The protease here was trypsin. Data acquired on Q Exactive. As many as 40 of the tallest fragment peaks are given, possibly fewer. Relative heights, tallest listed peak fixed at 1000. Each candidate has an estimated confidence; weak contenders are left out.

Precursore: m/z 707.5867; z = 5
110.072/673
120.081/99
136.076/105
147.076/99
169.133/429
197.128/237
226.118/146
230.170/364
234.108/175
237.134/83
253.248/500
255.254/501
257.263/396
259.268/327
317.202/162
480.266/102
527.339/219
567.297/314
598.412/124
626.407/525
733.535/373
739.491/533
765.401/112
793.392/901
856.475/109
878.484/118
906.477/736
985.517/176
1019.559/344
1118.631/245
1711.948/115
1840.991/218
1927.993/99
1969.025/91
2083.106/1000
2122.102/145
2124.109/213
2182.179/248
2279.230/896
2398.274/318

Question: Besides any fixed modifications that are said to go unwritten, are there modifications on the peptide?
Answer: Yes. Modification(s): a TMT 6/10/11-plex tag on the N-terminus, a TMT 6/10/11-plex tag on K23 and a TMT 6/10/11-plex tag on K24.

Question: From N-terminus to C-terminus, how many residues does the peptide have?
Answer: 24 amino acid residues.

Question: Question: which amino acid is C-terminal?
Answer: K = lysine.

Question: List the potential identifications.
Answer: [TMT6plex]-SYSPELIVHPVLEESYNVRDEDK[TMT6plex]K[TMT6plex]
Assignment confidence: secure

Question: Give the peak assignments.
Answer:
ion	m/z
y13	2083.11
b5	793.39
y15	2279.23
b6	906.48
imm H	110.07
PV-28 internal	169.13
y2	733.54
tag ion	230.17
b7	1019.56
y16-18	2398.27
b3	567.30
y14	2182.18
b8	1118.63
PV internal	197.13
y11	1840.99
y12^2	985.52
b1	317.20
a6	878.48
y10	1711.95
a5	765.40
y10^2	856.48
imm Y	136.08
b2	480.27
VH internal	237.13

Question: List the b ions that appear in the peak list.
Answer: b1, b2, b3, b5, b6, b7 and b8.